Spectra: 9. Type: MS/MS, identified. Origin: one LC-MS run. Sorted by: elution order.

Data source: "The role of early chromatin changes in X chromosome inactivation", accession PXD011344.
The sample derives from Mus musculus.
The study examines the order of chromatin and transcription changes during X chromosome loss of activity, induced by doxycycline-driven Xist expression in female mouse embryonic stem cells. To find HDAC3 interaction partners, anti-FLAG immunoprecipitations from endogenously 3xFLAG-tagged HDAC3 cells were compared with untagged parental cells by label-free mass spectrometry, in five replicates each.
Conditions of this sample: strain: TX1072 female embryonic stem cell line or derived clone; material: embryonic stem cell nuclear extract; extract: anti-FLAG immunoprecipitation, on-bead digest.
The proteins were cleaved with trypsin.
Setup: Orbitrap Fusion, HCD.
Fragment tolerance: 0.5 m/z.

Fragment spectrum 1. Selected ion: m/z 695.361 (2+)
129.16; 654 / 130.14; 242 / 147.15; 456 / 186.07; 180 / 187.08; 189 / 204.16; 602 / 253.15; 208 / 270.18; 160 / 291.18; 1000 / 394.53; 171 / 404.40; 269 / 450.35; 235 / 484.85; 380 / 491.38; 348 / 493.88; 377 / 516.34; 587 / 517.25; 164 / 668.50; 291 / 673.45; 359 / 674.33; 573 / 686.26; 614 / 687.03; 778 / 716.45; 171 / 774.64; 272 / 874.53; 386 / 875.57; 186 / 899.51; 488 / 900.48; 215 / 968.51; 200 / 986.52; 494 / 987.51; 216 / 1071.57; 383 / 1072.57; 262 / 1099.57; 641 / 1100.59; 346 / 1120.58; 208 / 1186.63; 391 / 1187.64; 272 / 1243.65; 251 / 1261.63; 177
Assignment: LRMDTGPQSLSGK
Confidence: confident, 99%
Bonds covered: 8 of 12 | Taxon: Mus musculus
Annotated peaks: 129.16 (y1-H2O), 147.15 (y1), 186.07 (y2-H2O), 187.08 (y2-NH3), 204.16 (y2), 253.15 (b2-NH3), 270.18 (b2), 291.18 (y3), 404.40 (y4), 450.35 (b8++), 491.38 (y5), 493.88 (b9++), 516.34 (b4), 517.25 (b4 13C), 674.33 (b6), 686.26 (precursor-H2O++), 716.45 (y7), 874.53 (y9), 875.57 (y9 13C), 899.51 (b8), 900.48 (b8 13C), 968.51 (b9-H2O), 986.52 (b9), 987.51 (b9 13C), 1099.57 (b10), 1100.59 (b10 13C), 1120.58 (y11), 1186.63 (b11), 1187.64 (b11 13C), 1243.65 (b12)

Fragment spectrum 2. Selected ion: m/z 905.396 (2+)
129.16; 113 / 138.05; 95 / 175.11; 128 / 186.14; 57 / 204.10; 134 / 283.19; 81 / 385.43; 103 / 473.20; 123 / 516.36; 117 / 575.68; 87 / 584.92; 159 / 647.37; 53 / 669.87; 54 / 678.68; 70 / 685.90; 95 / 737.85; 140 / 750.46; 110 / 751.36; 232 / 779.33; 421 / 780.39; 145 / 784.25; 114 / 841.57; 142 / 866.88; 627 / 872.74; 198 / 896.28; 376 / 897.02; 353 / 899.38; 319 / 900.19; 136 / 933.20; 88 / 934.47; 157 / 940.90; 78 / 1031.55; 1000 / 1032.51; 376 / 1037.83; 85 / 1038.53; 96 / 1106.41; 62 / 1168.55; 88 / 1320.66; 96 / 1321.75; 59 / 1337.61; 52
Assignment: YFESDHPGPGSYPSNR
Confidence: confident, 99%
Bonds covered: 8 of 15 | Taxon: Mus musculus
Annotated peaks: 175.11 (y1), 283.19 (a2), 473.20 (y4), 516.36 (y10++), 584.92 (y11++), 685.90 (y13++), 750.46 (y14++), 751.36 (a6), 779.33 (b6), 780.39 (y7), 896.28 (precursor-H2O++), 934.47 (y9), 1031.55 (y10), 1032.51 (y10 13C), 1168.55 (y11), 1337.61 (b12)

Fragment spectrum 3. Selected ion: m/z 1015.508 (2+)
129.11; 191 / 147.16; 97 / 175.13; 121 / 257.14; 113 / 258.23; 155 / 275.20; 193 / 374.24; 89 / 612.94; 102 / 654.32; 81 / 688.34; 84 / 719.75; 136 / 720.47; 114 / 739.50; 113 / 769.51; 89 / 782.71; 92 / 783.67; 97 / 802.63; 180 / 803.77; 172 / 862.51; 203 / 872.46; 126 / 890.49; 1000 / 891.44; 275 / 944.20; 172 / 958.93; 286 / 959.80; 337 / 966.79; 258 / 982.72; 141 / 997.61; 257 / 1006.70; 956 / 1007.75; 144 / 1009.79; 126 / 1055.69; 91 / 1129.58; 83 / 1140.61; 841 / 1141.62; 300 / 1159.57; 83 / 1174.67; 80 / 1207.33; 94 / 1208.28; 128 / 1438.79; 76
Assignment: ESSRESTLPPEENSLVQK
Confidence: probable, 90%
Bonds covered: 5 of 17 | Taxon: Mus musculus
Annotated peaks: 129.11 (y1-H2O), 147.16 (y1), 257.14 (y2-H2O), 258.23 (y2-NH3), 275.20 (y2), 374.24 (y3), 688.34 (y6), 862.51 (a8), 872.46 (b8-H2O), 890.49 (b8), 891.44 (b8 13C), 1006.70 (precursor-H2O++), 1140.61 (y10), 1141.62 (y10 13C), 1438.79 (b13-H2O)

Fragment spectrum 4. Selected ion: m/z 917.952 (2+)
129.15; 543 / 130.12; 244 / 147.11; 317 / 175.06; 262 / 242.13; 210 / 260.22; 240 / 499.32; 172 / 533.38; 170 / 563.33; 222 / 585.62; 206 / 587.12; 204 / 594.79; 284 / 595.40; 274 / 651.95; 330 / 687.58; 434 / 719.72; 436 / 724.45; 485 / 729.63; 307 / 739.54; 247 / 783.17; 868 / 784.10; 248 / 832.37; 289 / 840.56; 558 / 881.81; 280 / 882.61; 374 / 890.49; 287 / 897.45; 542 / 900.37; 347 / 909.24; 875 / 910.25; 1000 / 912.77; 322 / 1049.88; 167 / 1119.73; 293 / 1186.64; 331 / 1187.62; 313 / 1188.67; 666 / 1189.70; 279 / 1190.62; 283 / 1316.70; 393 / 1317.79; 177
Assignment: QISSNRSEEAAEACVLK
Confidence: probable, 90%
Bonds covered: 5 of 16 | Taxon: Mus musculus
Annotated peaks: 129.15 (y1-H2O), 147.11 (y1), 242.13 (b2), 260.22 (y2), 533.38 (y5), 651.95 (b12++), 687.58 (b13++), 909.24 (precursor-H2O++)

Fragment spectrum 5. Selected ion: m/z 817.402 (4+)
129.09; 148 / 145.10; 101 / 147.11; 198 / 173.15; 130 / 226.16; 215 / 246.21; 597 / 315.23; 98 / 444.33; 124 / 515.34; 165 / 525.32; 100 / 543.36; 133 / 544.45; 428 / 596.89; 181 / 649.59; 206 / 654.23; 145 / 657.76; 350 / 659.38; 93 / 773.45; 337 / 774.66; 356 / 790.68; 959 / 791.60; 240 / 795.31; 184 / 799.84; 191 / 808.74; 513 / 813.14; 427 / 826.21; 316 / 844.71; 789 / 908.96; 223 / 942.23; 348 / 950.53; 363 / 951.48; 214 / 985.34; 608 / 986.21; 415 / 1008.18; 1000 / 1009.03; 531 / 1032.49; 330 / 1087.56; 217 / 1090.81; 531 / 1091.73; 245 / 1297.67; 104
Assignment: ATAAEVLKHQEETAHAPGQPLHCSTGSPGDVK
Confidence: confident, 99%
Bonds covered: 14 of 31
Annotated peaks: 129.09 (y1-H2O), 145.10 (a2), 147.11 (y1), 173.15 (b2), 226.16 (b3-H2O), 246.21 (y2), 315.23 (b4), 444.33 (b5), 515.34 (y5), 525.32 (b6-H2O or b10++), 543.36 (b6), 544.45 (y11++), 596.89 (y18+++), 649.59 (y13++), 654.23 (y20+++ or b12++), 657.76 (b19+++), 659.38 (y7), 773.45 (b22+++), 790.68 (y16++), 813.14 (precursor-H2O++++), 826.21 (y17++), 844.71 (b16++), 908.96 (y26+++), 942.23 (y27+++), 950.53 (y10), 951.48 (y10 13C), 1008.18 (b30+++), 1032.49 (y30+++), 1087.56 (y11), 1090.81 (b21++), 1297.67 (y13)

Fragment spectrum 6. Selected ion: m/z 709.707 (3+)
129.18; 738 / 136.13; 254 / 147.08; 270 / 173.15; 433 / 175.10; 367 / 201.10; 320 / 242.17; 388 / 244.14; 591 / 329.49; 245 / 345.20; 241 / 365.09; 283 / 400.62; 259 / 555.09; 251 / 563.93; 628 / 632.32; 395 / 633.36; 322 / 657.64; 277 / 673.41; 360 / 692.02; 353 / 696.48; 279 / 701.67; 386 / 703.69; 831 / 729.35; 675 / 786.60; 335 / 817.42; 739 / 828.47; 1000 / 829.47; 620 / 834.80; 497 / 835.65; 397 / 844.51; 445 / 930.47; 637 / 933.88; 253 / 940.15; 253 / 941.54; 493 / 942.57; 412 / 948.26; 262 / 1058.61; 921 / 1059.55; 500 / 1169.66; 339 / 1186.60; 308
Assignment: KNSEAQAVIQGALNASEATPK
Confidence: confident, 99%
Bonds covered: 13 of 20 | Taxon: Mus musculus
Annotated peaks: 129.18 (y1-H2O), 147.08 (y1), 173.15 (y3++), 244.14 (y2), 329.49 (b6++), 345.20 (y3), 365.09 (b7++), 555.09 (b11-H2O++), 563.93 (b11++), 632.32 (y6), 703.69 (precursor-H2O+++), 729.35 (b7), 817.42 (y8), 828.47 (b8), 829.47 (b8 13C), 834.80 (y17++), 930.47 (y9), 941.54 (b9), 1058.61 (y11), 1059.55 (y11 13C), 1186.60 (y12)

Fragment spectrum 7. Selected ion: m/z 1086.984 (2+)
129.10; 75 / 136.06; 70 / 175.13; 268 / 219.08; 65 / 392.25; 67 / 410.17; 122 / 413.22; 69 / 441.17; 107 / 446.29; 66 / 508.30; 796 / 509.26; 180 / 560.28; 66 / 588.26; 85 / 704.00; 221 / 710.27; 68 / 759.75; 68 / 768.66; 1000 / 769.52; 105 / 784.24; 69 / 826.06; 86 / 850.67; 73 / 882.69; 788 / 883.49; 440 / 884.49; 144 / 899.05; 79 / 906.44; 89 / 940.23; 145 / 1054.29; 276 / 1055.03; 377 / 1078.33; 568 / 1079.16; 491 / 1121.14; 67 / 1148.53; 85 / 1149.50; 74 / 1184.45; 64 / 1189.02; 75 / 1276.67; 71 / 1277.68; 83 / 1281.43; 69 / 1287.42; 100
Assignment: YMDLDELQNQGRSDGFER
Confidence: probable, 90%
Bonds covered: 8 of 17 | Taxon: Mus musculus
Annotated peaks: 175.13 (y1), 392.25 (b3-H2O), 410.17 (b3), 508.30 (y4), 509.26 (y4 13C), 704.00 (y12++), 710.27 (y6), 768.66 (y13++), 826.06 (y14++), 882.69 (y15++), 906.44 (y8-NH3), 940.23 (y16++), 1078.33 (precursor-H2O++), 1148.53 (y10-NH3), 1149.50 (y10-NH3 13C), 1276.67 (y11-NH3)

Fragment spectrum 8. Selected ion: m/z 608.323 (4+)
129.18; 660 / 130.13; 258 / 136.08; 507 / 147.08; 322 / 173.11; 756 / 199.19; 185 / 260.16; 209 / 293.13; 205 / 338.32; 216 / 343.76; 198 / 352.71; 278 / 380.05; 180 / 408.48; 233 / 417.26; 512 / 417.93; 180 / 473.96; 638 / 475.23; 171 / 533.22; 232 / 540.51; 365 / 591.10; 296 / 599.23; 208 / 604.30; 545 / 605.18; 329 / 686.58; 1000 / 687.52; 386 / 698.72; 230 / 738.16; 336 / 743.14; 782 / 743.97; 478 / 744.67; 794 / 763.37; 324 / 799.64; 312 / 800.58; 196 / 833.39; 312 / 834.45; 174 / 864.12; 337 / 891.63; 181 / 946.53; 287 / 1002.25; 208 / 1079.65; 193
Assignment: SLHHTQELLYESTKDFLQLK
Confidence: confident, 99%
Bonds covered: 11 of 19 | Taxon: Mus musculus
Annotated peaks: 129.18 (y1-H2O), 136.08 (imm Y), 147.08 (y1), 173.11 (a2), 260.16 (y2), 338.32 (b3), 352.71 (b6++), 408.48 (b10+++ or b7-H2O++), 417.26 (b7++), 473.96 (b8++), 475.23 (b4), 540.51 (y9++), 686.58 (y11++), 698.72 (y17+++), 743.14 (y12++), 763.37 (y6), 799.64 (y13++), 833.39 (b7), 864.12 (y14++), 891.63 (y7), 946.53 (b8), 1079.65 (y9)

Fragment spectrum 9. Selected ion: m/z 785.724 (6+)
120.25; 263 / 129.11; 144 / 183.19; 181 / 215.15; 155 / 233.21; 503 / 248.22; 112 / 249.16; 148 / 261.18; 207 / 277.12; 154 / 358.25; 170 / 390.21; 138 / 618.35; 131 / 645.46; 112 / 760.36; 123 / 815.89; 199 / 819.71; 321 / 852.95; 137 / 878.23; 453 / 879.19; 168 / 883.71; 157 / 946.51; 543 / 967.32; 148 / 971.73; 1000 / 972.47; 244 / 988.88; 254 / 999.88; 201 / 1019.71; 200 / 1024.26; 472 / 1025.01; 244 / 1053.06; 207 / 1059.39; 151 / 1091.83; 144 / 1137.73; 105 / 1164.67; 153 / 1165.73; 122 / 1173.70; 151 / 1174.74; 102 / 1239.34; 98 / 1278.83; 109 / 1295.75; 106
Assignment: LFELDPLTGEWHYKFSDTRPWDPLNDMIQFEKDGVIQTK
Confidence: probable, 90%
Bonds covered: 9 of 38 | Taxon: Mus musculus
Annotated peaks: 120.25 (imm F), 129.11 (y1-H2O), 233.21 (a2), 248.22 (y2), 261.18 (b2), 358.25 (y3-H2O or b6++), 390.21 (b3), 618.35 (b5), 645.46 (y6), 760.36 (y7), 878.23 (y22+++), 883.71 (y15++), 1164.67 (y10), 1165.73 (y10 13C)